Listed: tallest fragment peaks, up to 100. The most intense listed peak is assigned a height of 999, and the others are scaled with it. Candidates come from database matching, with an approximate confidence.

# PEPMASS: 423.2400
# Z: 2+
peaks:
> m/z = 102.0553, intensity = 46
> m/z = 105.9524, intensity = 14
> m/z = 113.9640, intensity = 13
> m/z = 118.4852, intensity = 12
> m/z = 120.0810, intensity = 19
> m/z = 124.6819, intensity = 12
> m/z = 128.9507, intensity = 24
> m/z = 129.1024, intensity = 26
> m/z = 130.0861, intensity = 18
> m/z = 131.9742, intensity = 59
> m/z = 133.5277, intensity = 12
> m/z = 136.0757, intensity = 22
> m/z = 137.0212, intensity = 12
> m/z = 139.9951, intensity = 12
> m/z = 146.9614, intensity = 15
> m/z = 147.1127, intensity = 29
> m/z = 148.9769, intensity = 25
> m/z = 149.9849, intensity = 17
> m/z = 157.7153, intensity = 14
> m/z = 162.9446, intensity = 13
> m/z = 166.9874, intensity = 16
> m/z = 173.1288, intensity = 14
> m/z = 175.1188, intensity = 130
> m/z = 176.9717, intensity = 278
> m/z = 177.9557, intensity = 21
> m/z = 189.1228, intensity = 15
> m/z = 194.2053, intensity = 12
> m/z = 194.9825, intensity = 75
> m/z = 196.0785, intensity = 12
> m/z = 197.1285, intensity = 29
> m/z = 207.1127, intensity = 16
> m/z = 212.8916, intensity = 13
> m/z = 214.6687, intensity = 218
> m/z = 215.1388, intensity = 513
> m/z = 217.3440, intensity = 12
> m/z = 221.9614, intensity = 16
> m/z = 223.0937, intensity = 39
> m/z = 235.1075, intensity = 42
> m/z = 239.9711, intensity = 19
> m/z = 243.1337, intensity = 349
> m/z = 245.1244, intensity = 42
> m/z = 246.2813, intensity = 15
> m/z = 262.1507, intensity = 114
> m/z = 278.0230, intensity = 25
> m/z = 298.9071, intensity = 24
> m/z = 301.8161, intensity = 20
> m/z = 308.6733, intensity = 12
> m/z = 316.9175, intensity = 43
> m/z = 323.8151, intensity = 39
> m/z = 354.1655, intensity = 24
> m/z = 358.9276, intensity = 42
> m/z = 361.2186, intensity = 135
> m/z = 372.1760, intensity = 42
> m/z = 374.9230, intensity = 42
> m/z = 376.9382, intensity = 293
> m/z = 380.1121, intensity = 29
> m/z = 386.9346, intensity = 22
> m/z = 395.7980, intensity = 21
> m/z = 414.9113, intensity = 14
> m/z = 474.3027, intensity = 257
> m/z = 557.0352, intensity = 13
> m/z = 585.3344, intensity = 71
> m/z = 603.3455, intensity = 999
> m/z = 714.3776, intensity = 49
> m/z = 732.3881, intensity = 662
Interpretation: IEELVSR
How sure: confident
PTMs: none | Precursor error: +0.0 ppm | Intensity explained: 65% | Protein's organism: Synechocystis sp. | Order not shown by the fragments: none
Labelled peaks:
102.0553,E immonium
175.1188,y1
215.1388,a2
243.1337,b2
245.1244,y2-NH3
262.1507,y2
354.1655,b3-H2O
361.2186,y3
372.1760,b3
474.3027,y4
585.3344,y5-H2O
603.3455,y5
714.3776,y6-H2O
732.3881,y6

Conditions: organism=Synechocystis sp. PCC 6803. Conditions of this sample: strain: PCC 6803 wild type; material: cells; genotype: wild type carrying rhamnose-inducible FLAG-tagged protein plasmid; medium: CD medium, high-density cultivation; time: 24 h after rhamnose induction; extract: anti-FLAG co-immunoprecipitation eluate. Cleavage enzyme: trypsin. Acquisition was done on Q Exactive HF. Multiply charged fragments may be listed at their singly charged m/z, since the data were charge-deconvoluted.